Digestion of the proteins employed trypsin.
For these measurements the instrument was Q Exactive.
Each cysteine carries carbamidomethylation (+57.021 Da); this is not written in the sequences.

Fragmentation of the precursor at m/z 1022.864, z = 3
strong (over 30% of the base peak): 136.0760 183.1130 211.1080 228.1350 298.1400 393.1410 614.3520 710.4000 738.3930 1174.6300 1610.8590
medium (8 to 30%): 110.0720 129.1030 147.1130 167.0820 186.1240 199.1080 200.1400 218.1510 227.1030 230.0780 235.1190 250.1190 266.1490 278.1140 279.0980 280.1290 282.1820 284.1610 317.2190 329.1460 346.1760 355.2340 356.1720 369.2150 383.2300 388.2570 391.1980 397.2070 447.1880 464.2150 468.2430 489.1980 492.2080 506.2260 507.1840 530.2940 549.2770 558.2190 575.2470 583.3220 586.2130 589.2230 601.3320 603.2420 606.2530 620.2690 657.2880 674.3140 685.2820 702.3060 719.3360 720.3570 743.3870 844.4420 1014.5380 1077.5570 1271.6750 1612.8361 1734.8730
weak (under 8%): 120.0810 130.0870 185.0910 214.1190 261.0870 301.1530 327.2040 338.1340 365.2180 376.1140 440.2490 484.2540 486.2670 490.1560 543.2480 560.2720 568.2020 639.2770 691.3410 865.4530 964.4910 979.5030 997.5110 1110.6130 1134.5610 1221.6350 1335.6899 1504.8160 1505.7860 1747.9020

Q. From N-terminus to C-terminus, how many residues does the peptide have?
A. Peptide length = 29 residues.

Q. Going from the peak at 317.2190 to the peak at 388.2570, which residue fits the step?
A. The two peaks differ by 71.0380; this matches alanine (A), residue mass 71.0371.

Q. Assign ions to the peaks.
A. y(1) at 147.1130 | y(2) at 218.1510 | y(3) at 317.2190 | y(4) at 388.2570 | y(6) at 614.3520 | y(7) at 743.3870 | y(8) at 844.4420 | y(10) at 1014.5380 | y(13) at 1271.6750 | y(16) at 1610.8590 | y(23)^2 at 1174.6300 | b(2) at 228.1350 | b(3) at 391.1980 | b(4) at 506.2260 | b(5) at 620.2690 | b(6) at 719.3360 | y(1)-H2O at 129.1030 | y(1)-NH3 at 130.0870 | y(10)-NH3 at 997.5110 | y(11)-NH3 at 1110.6130 | y(17)-H2O^2 at 865.4530 | b(2)-NH3 at 211.1080 | b(4)-NH3 at 489.1980 | b(5)-NH3 at 603.2420 | b(6)-NH3 at 702.3060 | b(13)-NH3^2 at 720.3570 | a(2) at 200.1400 | a(6) at 691.3410 | int VPS-H2O at 266.1490 | int PEA-H2O at 280.1290 | int VPS at 284.1610 | int PEA at 298.1400 | int DNV at 329.1460 | int FAH at 356.1720 | int VPSV at 383.2300 | int NYD at 393.1410 | int PEIG at 397.2070 | int PEAVA at 468.2430 | int YDNV at 492.2080 | int NYDN at 507.1840 | int PSVVF at 530.2940 | int PSVVFA at 601.3320 | imm H at 110.0720 | imm F at 120.0810 | imm Y at 136.0760

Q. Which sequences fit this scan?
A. LNYDNVPSVVFAHPEIGSIGLTEPEAVAK
Confidence in the match: 99%

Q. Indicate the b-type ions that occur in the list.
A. b2, b3, b4, b5 and b6.